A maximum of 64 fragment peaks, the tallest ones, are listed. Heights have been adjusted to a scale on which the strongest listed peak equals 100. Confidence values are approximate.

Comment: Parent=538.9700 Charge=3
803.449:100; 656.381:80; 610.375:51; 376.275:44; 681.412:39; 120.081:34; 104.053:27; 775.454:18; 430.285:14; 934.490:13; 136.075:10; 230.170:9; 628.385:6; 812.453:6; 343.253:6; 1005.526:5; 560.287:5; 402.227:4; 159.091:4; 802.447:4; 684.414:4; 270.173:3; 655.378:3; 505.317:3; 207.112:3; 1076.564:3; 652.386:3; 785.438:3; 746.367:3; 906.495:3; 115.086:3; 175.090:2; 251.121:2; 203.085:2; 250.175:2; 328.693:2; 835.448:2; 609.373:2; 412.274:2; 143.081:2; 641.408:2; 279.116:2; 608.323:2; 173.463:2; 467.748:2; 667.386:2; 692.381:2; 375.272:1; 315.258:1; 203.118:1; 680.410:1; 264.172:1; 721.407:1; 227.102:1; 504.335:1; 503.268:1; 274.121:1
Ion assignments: [(104.053, "immonium M"), (115.086, "int AA-CO"), (120.081, "immonium F"), (136.075, "immonium Y"), (143.081, "int AA"), (175.090, "int MA-CO"), (203.085, "int MA"), (227.102, "int PE"), (230.170, "intact tag"), (251.121, "int FM-CO"), (270.173, "y(2)²⁺"), (274.121, "int MAA"), (279.116, "int FM"), (315.258, "a(1)"), (343.253, "b(1)"), (376.275, "y(1)"), (412.274, "b(2)-H2O"), (430.285, "b(2)"), (610.375, "y(3)"), (628.385, "a(4)"), (656.381, "b(4)"), (681.412, "y(4)"), (775.454, "a(5)"), (785.438, "b(5)-H2O"), (803.449, "b(5)"), (812.453, "y(5)"), (906.495, "a(6)"), (934.490, "b(6)"), (1005.526, "b(7)"), (1076.564, "b(8)")]
Peptide call: (+229.16)-LSPEFMAAYK(+229.16)
Reliability: 0.99
Modifications: a TMT 6/10/11-plex tag on the N-terminus and a TMT 6/10/11-plex tag on K10
Theoretical neutral mass: 1613.8893 Da
Error: -0.7 ppm
Explained intensity: 89%
Protein match: Eukaryotic translation initiation factor 3 subunit H (CTHT_0031570, G0S4M8)
Residues: 358-367
Organism: Chaetomium thermophilum
Observed mass: 1613.888 Da

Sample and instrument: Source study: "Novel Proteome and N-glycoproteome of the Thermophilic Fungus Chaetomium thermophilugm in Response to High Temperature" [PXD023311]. Species sampled: Thermochaetoides thermophila. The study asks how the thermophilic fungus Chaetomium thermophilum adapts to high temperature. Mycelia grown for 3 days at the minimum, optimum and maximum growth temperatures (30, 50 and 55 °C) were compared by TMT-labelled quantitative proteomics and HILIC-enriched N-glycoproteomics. Conditions of this sample: strain: CGMCC 3.17990; material: mycelium; medium: CCM medium; time: 3 days growth; temperature: 30, 50 and 55 °C mixed in one TMT set; fraction: 16. Proteins were proteolysed with trypsin. Recorded with HCD fragmentation (instrument: Q Exactive Plus).